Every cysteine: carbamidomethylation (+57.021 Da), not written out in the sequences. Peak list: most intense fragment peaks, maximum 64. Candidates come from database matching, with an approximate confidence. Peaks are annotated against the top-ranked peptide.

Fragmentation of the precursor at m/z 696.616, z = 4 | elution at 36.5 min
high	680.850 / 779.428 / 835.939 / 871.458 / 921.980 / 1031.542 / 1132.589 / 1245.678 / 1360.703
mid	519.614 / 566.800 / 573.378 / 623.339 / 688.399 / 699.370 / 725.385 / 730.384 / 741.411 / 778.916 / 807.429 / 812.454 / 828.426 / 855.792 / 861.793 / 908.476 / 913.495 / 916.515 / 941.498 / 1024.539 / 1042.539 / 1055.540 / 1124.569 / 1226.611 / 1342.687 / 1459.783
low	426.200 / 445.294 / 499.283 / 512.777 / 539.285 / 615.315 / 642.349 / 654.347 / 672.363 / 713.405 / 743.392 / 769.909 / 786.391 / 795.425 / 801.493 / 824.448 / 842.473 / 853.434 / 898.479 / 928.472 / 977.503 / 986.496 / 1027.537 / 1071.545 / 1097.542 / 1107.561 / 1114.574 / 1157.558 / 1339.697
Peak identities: 573.378 [y5], 688.399 [y6], 801.493 [y7], 916.515 [y8], 1031.542 [y9], 1132.589 [y10], 566.800 [y10++], 1245.678 [y11], 623.339 [y11++], 1360.703 [y12], 680.850 [y12++], 1459.783 [y13], 730.384 [y13++], 778.916 [y14++], 519.614 [y14+++], 807.429 [y15++], 835.939 [y16++], 871.458 [y17++], 921.980 [y18++], 986.496 [y19++], 1107.561 [y21++], 861.793 [y25+++], 699.370 [b7], 812.454 [b8], 941.498 [b9], 1042.539 [b10], 1114.574 [y10-H2O], 1342.687 [y12-H2O], 769.909 [y14-H2O++], 977.503 [y19-H2O++], 795.425 [b8-NH3], 1024.539 [b10-H2O], 512.777 [b10-H2O++], 1097.542 [b22-NH3++]
Peptide call: AEVAAKELETAGGPVDLTDDLDKLQGK 0.99
Modifications: none
Elemental formula: C119H199N31O45
Bonds covered: 18 of 26
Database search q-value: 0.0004
Neutral mass: 2782.435 Da
Order taken from the database: A1-E2, V3-K6, K23-K27

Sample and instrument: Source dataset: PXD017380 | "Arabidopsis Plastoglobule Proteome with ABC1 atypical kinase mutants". Sample: Arabidopsis thaliana. Experimental condition: strain: Col-0; time: 2.5 weeks growth; medium: soil, 16 hour photoperiod. The sample was digested using trypsin. The mass spectrometer used for acquisition was Q Exactive.